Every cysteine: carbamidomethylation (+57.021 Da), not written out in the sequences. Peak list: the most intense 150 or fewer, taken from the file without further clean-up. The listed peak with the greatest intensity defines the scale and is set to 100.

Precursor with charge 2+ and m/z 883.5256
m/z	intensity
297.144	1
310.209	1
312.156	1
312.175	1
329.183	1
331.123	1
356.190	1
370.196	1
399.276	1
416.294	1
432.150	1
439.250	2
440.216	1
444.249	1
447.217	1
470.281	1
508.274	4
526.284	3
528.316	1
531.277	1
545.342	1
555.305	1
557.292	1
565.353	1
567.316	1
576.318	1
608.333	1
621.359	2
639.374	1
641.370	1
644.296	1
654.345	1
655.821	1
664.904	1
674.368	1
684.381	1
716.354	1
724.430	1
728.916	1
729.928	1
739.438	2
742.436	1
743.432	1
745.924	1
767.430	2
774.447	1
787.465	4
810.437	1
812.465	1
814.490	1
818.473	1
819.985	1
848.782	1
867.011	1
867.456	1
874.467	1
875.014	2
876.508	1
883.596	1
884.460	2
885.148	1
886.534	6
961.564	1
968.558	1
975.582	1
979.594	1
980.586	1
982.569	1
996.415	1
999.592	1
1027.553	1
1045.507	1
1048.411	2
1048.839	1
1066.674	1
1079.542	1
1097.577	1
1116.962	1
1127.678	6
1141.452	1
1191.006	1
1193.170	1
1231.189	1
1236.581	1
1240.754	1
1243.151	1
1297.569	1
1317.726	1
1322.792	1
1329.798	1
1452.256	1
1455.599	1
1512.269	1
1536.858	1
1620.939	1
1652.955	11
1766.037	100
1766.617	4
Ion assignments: 310.209 b3+; 329.183 internal-SIQ; 399.276 y3-NH3+; 416.294 y3+; 439.250 b4+; 508.274 b5-H2O+; 526.284 b5+; 528.316 y4-NH3+; 545.342 y4+; 621.359 b6-H2O+; 639.374 b6+; 654.345 internal-PVESIQ; 728.916 y12++; 739.438 a7+; 767.430 b7+; 787.465 y6+; 818.473 y14-NH3++; 875.014 p-NH3++; 886.534 y7+; 961.564 b9-H2O+; 1127.678 y9+; 1240.754 y10+; 1652.955 y14+; 1766.037 p+
Best candidate: LPVESIQIVLEELRK (confident, 99%)
Calculated monoisotopic mass: 1765.0349 Da; Mass error: +1.0 ppm; Intensity explained: 72%; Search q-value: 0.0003; Protein: Vacuolar protein-sorting-associated protein 25 (Vps25, Q9CQ80); Position in protein: 69-83; Organism: Mus musculus; Neutral mass: 1765.037 Da

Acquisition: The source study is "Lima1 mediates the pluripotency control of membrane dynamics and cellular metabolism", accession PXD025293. The sample was sourced from Mus musculus. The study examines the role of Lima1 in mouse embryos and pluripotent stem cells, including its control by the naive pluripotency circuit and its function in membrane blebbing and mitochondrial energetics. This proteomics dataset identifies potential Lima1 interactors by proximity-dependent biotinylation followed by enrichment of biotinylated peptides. The sample: treatment: proximity-dependent biotinylation of Lima1 interactors; extract: anti-biotin antibody enrichment of biotinylated peptides. The protein sample was treated with trypsin for digestion. Run on timsTOF Pro. Peaks come from MaxQuant's processed lists, in which most multiply charged fragments are given as 1+.